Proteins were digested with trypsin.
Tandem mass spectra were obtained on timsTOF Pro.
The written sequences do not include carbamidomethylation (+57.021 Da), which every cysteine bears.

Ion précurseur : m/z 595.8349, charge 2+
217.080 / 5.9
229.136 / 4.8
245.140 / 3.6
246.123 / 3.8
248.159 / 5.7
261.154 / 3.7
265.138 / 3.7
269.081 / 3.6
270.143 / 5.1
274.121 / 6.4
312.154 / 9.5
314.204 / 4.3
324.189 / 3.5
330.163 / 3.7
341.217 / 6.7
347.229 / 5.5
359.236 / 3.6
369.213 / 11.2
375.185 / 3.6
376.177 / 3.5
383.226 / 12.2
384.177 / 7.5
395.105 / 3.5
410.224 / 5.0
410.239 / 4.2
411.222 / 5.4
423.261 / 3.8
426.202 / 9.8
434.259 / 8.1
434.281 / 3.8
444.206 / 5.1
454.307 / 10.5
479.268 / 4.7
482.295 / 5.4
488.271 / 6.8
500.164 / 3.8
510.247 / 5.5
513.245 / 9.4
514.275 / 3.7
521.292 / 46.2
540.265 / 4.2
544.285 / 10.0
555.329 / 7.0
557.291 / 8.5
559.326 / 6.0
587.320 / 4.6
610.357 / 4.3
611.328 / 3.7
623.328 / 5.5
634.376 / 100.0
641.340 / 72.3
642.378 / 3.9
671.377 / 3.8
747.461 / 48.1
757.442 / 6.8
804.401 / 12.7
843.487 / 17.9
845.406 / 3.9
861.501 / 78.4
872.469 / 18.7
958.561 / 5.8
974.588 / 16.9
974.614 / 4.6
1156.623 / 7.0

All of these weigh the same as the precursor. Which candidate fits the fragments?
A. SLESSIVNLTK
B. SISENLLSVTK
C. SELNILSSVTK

Option C: SELNILSSVTK.

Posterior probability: 0.99
Ion assignments: y2+ = 248.159, y3+ = 347.229, y4+ = 434.259, y5+ = 521.292, y5++ = 261.154, y6+ = 634.376, y7+ = 747.461, y8+ = 861.501, y9+ = 974.588, b2+ = 217.080, b3+ = 330.163, b4+ = 444.206, b5+ = 557.291, y8-H2O+ = 843.487, b3-H2O+ = 312.154, b4-H2O+ = 426.202, b5-NH3+ = 540.265, precursor-NH3++ = 587.320, ILS internal = 314.204, LNI internal = 341.217, SSVT internal = 375.185